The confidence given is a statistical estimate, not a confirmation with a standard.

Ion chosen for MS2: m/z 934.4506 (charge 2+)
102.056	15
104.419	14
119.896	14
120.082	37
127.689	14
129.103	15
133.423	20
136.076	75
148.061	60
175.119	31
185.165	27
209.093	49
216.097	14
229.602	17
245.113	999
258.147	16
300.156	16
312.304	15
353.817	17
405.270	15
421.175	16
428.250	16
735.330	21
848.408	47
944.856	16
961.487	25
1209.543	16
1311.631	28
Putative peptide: IVSQYEQIYADLAEPE
Posterior probability: 0.90
Runners-up: -
Modified residues: none | Molecular formula: C84H126N18O30 | Matched intensity: 79% | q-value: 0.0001 | Protein: N-acetyl-alpha-D-glucosaminyl L-malate synthase (bshA, P42982) | Organism: Bacillus subtilis
Annotation:
immonium E	102.056
immonium Y	136.076
y1+	148.061
a2+	185.165
int(SQ)	216.097
y2+	245.113
int(ADL)	300.156
int(QYE)	421.175
b4+	428.250
b7+	848.408
b8+	961.487

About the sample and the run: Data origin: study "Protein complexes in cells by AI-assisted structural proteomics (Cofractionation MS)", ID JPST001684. Organism of origin: Bacillus subtilis subsp. subtilis str. 168. Experimental condition: strain: 168. The proteins were cleaved with trypsin. Mass spectrometer: Q Exactive.